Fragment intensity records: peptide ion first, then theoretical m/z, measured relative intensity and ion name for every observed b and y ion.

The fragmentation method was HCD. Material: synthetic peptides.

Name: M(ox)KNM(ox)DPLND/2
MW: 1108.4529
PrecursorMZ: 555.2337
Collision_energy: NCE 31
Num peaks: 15
134.045 8 y1
248.088 100 y2
276.138 16 b2
326.625 12 b5++
361.172 5 y3
375.151 52 b6++
390.181 4 b3
431.694 17 b7++
458.225 30 y4
488.715 13 b8++
537.216 5 b4
573.251 4 y5
652.243 66 b5
749.296 15 b6
862.380 46 b7

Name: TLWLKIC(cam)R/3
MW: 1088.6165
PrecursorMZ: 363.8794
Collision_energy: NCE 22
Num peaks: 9
215.139 10 b2
288.668 5 y4++
335.150 2 y2
345.210 10 y5++
438.250 100 y6++
448.234 11 y3
494.792 15 y7++
576.329 20 y4
689.413 7 y5

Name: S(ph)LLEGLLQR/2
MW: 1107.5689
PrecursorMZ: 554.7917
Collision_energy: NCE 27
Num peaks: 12
175.119 6 y1
281.090 12 b2
303.178 9 y2
394.174 22 b3
414.751 17 y7++
416.262 17 y3
523.216 2 b4
529.346 9 y4
586.367 68 y5
715.410 100 y6
828.494 30 y7
941.578 2 y8

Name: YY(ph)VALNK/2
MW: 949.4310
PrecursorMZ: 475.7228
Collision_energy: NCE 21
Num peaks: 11
147.113 23 y1
261.156 26 y2
374.240 20 y3
407.100 97 b2
445.277 42 y4
506.169 34 b3
544.345 100 y5
577.206 43 b4
690.290 22 b5
787.375 45 y6
804.333 9 b6

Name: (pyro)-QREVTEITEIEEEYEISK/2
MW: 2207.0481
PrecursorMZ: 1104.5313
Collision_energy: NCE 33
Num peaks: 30
147.113 28 y1
234.145 100 y2
268.140 10 b2
347.229 45 y3
397.183 7 b3
476.271 22 y4
496.251 7 b4
535.262 4 b9++
591.804 14 b10++
597.299 9 b5
639.335 23 y5
656.325 12 b11++
720.846 2 b12++
726.342 35 b6
768.377 9 y6
839.426 36 b7
897.420 9 y7
940.473 18 b8
1026.463 10 y8
1069.516 56 b9
1139.547 5 y9
1182.600 32 b10
1268.589 3 y10
1311.643 25 b11
1369.637 7 y11
1440.685 21 b12
1569.728 35 b13
1732.791 10 b14
1861.834 26 b15
1974.918 4 b16

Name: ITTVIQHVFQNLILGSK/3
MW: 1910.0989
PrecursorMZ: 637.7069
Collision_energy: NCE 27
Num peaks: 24
147.113 1 y1
215.139 26 b2
234.145 2 y2
291.166 7 y3
316.187 2 b3
404.250 8 y4
415.255 2 b4
517.334 5 y5
628.362 9 y11++
630.419 2 y6
641.351 2 b11++
692.391 7 y12++
697.893 2 b12++
744.461 6 y7
748.933 31 y13++
798.467 22 y14++
848.991 100 y15++
872.520 6 y8
892.525 1 b8
899.515 45 y16++
1019.588 14 y9
1118.657 6 y10
1255.716 5 y11
1383.774 1 y12

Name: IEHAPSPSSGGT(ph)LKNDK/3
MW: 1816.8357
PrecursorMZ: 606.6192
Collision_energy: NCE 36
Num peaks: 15
147.113 33 y1
226.119 10 b4++
243.134 7 b2
262.140 13 y2
376.183 27 y3
380.193 100 b3
451.230 79 b4
504.278 25 y4
592.271 18 y11++
617.362 14 y5
635.315 75 b6
684.314 11 y13++
912.419 9 y8
999.451 9 y9
1183.535 8 y11

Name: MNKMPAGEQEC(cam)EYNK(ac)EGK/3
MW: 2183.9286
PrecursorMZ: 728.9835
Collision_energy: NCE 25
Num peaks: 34
147.113 3 y1
204.134 20 y2
246.091 9 b2
333.177 15 y3
374.186 19 b3
390.698 2 y6++
430.194 9 b8++
494.223 14 b9++
503.282 13 y4
505.226 42 b4
535.235 22 y8++
558.744 22 b10++
617.325 25 y5
638.760 7 b11++
663.785 12 y10++
673.316 10 b6
703.281 14 b12++
756.817 4 y12++
780.389 37 y6
792.336 3 y13++
840.862 100 y14++
841.834 10 b14++
859.380 17 b8
906.382 21 y15++
909.431 34 y7
926.887 9 b15++
970.430 26 y16++
987.439 8 b9
991.408 8 b16++
1019.919 7 b17++
1027.451 29 y17++
1069.462 58 y8
1116.481 9 b10
1198.505 27 y9

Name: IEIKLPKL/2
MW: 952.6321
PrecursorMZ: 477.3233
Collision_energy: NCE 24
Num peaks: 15
132.102 10 y1
243.134 93 b2
260.197 5 y2
356.218 6 b3
356.260 23 y6++
357.250 19 y3
411.776 54 b7++
420.781 43 y7++
470.334 14 y4
484.313 12 b4
597.397 31 b5
598.429 28 y5
694.450 8 b6
711.513 100 y6
840.555 39 y7

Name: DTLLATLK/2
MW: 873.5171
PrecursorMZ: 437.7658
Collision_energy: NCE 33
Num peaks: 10
147.113 26 y1
217.082 35 b2
260.197 28 y2
330.166 5 b3
361.245 31 y3
432.282 62 y4
443.250 1 b4
545.366 100 y5
658.450 72 y6
759.497 1 y7

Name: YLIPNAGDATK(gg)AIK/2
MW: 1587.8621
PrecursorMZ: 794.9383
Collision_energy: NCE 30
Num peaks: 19
147.113 7 y1
260.197 3 y2
277.155 91 b2
331.234 4 y3
390.239 5 b3
494.775 1 y9++
551.796 3 y10++
573.372 5 y4
600.323 100 y11++
656.865 15 y12++
672.372 1 b6
674.420 6 y5
745.457 13 y6
860.484 5 y7
917.505 21 y8
988.542 21 y9
1102.585 15 y10
1199.638 87 y11
1312.722 4 y12